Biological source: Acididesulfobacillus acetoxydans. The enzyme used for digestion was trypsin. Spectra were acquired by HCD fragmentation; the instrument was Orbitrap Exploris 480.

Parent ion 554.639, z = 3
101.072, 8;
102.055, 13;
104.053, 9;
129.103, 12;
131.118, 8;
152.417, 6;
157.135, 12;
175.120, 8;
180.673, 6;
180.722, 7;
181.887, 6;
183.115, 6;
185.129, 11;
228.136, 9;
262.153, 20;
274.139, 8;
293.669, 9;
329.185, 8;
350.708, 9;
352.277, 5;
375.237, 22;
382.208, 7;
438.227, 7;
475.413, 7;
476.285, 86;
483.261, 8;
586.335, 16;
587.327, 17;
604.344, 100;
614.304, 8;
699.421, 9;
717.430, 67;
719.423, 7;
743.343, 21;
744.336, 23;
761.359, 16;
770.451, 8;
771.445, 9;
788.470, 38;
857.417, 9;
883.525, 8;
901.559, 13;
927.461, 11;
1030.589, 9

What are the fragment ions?
604.344  y5
476.285  y4
717.430  y6
788.470  y7
744.336  b7-NH3
375.237  y3
743.343  b7-H2O
262.153  y2
587.327  y5-NH3
586.335  y5-H2O
761.359  b7
102.055  imm. E
901.559  y8
157.135  internal LA-CO
927.461  b9-H2O
185.129  internal LA
293.669  y5-H2O^2+
857.417  b8-NH3
1030.589  y9
228.136  b2
771.445  y7-NH3
350.708  y6-NH3^2+
699.421  y6-H2O
104.053  imm. M
614.304  b6-H2O
483.261  b5-H2O
329.185  b3
770.451  y7-H2O
274.139  internal TAT
175.120  y1
101.072  imm. Q
382.208  b4-H2O

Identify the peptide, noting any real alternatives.
LNTATMELALQTLSR, 0.99

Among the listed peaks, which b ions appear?
b2, b3 and b7.

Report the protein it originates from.
Phosphate propanoyltransferase (DEACI_0805, A0A8S0XCS4), residues 397 to 411.

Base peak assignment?
Peak m/z 604.344 -> y5: the last 5 residues (QTLSR), charge 1+.